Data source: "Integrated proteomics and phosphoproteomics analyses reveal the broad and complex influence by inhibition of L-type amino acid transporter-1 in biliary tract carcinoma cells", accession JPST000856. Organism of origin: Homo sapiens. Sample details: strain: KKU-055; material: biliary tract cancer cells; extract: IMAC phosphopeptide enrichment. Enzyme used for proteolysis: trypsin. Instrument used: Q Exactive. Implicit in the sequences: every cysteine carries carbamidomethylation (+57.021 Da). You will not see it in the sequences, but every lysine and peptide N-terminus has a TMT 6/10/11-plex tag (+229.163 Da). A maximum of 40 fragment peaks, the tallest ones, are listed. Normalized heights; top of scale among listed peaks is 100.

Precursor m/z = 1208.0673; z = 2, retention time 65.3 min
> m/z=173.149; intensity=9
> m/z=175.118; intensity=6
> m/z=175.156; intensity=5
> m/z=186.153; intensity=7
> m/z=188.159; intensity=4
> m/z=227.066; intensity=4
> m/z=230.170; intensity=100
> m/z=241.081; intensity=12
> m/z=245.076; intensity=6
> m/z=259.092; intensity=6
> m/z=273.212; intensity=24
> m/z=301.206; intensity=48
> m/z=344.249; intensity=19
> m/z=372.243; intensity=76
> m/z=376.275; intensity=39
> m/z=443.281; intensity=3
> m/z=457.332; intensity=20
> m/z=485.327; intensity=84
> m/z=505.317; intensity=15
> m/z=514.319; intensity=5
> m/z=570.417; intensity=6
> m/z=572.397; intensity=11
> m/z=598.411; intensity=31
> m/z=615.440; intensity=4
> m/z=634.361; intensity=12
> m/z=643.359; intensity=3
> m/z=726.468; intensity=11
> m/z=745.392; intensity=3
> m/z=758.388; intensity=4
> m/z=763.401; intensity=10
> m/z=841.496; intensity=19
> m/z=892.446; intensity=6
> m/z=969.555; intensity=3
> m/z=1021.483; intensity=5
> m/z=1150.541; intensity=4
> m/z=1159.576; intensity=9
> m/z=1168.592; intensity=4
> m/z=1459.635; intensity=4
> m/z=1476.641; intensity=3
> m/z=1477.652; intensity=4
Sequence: AALIQDQS[+79.9663]EEEEEEEK
Certainty: secure, 99%
Elemental formula: C92[13C]8H162N21[15N]2O43P; Precursor error: +2.4 ppm; Bonds covered: 13 of 15; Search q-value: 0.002; Measured neutral mass: 2414.120 Da; Termini: one end was not made by the enzyme
Ion assignments:
- y1, 376.275
- y2, 505.317
- y3, 634.361
- y4, 763.401
- y5, 892.446
- y6, 1021.483
- b1, 301.206
- b2, 372.243
- b3, 485.327
- b4, 598.411
- b5, 726.468
- b6, 841.496
- b7, 969.555
- y4-H2O, 745.392
- y10-H3PO4, 1476.641
- a1, 273.212
- a2, 344.249
- a3, 457.332
- a4, 570.417
- EE-H2O internal, 241.081
- EE internal, 259.092
- tag ion, 230.170
- y10-H3PO4 13C, 1477.652